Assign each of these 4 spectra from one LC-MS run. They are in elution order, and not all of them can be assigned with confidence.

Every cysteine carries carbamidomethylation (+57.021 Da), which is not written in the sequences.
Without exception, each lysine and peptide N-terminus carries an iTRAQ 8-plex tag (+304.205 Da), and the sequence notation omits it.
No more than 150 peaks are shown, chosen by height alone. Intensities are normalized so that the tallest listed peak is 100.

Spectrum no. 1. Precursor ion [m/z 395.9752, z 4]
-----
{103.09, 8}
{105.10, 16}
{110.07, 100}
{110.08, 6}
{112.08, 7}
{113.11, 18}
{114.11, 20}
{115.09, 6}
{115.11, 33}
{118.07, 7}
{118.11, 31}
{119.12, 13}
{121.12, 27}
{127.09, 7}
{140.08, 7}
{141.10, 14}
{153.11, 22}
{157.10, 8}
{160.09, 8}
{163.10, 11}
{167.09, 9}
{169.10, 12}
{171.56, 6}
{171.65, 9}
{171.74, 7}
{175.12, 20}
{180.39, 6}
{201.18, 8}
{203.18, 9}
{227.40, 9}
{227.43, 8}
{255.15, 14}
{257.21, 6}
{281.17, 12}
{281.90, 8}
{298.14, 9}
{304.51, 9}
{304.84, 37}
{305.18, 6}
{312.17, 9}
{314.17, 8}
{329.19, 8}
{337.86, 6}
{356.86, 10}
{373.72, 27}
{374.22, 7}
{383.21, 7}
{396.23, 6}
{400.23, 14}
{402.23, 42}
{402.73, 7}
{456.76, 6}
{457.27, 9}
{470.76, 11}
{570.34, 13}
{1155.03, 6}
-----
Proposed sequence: none found

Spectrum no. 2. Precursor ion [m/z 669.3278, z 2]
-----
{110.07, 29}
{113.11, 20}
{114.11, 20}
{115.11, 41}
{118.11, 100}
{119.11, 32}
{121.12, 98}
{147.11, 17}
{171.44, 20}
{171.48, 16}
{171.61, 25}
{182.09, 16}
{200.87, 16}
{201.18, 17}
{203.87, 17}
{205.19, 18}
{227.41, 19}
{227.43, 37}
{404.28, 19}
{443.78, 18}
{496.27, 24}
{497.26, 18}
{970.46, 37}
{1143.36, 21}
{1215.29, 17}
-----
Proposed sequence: unknown

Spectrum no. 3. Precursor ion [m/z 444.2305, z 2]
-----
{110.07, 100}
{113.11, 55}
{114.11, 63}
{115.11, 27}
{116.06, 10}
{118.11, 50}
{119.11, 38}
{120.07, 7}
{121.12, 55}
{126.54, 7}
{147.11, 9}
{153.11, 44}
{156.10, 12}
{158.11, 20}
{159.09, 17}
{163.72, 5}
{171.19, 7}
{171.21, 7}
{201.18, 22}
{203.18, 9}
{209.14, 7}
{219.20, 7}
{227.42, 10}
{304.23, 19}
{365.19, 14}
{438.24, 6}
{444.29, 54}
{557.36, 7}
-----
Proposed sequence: unidentified

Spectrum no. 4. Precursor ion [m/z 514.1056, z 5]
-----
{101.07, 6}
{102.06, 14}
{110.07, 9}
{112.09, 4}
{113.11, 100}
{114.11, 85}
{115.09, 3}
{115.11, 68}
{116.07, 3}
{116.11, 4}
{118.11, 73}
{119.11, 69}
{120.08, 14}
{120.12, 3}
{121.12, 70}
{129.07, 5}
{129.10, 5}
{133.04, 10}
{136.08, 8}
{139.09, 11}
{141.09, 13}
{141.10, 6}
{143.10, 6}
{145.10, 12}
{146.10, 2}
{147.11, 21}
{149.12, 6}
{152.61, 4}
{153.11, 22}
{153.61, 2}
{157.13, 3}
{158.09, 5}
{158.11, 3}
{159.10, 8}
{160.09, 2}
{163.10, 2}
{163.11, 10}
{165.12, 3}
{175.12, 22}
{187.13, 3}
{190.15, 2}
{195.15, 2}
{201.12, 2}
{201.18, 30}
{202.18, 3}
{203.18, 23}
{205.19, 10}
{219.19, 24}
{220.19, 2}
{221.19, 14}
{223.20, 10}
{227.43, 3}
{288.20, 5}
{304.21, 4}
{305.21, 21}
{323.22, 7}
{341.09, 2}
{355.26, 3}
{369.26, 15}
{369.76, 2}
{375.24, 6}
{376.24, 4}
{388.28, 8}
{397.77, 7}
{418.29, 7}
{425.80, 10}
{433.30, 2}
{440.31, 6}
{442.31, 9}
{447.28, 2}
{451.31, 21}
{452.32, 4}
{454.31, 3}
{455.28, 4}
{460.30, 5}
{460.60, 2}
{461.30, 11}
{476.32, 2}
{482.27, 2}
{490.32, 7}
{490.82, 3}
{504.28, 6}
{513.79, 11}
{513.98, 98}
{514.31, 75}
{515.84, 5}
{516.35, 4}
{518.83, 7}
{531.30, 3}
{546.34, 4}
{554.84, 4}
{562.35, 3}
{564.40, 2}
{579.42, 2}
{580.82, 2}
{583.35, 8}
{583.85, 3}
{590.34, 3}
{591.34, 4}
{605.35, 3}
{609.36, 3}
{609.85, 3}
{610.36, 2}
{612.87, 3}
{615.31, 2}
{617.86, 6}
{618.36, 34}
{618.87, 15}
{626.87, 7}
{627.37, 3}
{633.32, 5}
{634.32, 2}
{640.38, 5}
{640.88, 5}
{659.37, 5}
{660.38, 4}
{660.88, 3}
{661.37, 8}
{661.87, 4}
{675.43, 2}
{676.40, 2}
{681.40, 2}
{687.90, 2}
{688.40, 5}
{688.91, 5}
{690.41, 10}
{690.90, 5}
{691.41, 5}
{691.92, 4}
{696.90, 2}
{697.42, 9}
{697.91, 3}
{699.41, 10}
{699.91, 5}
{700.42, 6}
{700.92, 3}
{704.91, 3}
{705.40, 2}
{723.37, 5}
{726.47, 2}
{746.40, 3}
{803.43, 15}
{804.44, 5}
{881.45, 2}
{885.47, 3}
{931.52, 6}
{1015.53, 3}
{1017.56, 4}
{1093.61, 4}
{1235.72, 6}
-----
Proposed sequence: LKEEGNEQFKK (confidence 90%)
Mods: only the fixed ones
Calculated monoisotopic mass: 2565.5201 Da
Precursor mass error: -11.1 ppm
Explained intensity: 40%
Fragment matches: 451.31 is y1 +K, 442.31 is y2^2+ +K, 515.84 is y3^2+ +F, 418.29 is b1 +L, 425.80 is b2^2+ +K, 490.32 is b3^2+ +E, 554.84 is b4^2+ +E, 583.35 is b5^2+ +G, 640.38 is b6^2+ +N, 433.30 is y1-18, 546.34 is b4-17^2+, 101.07 is Q immonium, 102.06 is E immonium, 305.21 is cleaved tag, 113.11 is reporter, 114.11 is reporter, 115.11 is reporter, 116.11 is reporter, 118.11 is reporter, 119.11 is reporter, 120.12 is reporter, 121.12 is reporter, 452.32 is y1 13C, 490.82 is b3^2+ 13C, 516.35 is y3^2+ 13C, 583.85 is b5^2+ 13C, 640.88 is b6^2+ 13C

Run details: The sample was obtained from Capra hircus. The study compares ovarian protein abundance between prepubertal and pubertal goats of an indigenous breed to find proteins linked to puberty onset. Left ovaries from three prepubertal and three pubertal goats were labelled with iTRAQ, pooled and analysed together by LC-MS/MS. Recorded for this sample: strain: Anhui white goat; material: ovary; itraq mix: prepubertal and pubertal ovaries. Digestion of the proteins employed trypsin. These spectra were measured on Q Exactive HF.